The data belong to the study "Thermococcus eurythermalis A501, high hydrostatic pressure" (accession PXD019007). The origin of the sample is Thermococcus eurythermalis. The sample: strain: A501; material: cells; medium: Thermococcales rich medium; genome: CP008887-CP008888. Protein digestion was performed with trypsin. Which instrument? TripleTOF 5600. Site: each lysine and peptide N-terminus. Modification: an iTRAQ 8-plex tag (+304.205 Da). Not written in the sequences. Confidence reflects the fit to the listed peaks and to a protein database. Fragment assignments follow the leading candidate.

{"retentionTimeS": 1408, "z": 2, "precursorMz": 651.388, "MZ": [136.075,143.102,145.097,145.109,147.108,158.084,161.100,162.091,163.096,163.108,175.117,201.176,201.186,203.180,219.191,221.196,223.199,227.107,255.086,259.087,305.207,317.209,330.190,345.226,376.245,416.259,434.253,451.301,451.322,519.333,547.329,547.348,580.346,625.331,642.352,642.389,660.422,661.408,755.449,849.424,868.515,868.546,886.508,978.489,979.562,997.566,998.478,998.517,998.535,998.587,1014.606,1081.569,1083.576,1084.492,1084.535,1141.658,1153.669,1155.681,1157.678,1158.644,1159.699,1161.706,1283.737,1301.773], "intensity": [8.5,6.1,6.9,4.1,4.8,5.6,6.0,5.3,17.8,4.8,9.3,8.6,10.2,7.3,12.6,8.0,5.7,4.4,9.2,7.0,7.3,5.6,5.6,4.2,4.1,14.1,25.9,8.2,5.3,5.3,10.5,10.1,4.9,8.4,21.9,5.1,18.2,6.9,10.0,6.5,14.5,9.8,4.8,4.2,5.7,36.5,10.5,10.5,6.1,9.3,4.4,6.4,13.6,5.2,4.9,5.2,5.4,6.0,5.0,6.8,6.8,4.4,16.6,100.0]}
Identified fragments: 175.117 (y1), 345.226 (y3), 416.259 (y4), 434.253 (b1), 519.333 (a2), 547.348 (b2), 625.331 (y6-NH3), 642.352 (y6), 642.389 (prec-H2O(2+)), 660.422 (b3), 755.449 (y7), 868.515 (y8), 886.508 (b5), 1301.773 (prec)
Putative peptide: ELIPEAGIR
Posterior probability: 0.99
Modified residues: only the fixed ones
Explained intensity: 39%
Backbone bonds with an ion: 6 of 8
Organism: Thermococcus eurythermalis
Precursor neutral mass: 1300.761 Da
Order not fixed by the main ion series: P4-E5, G7-I8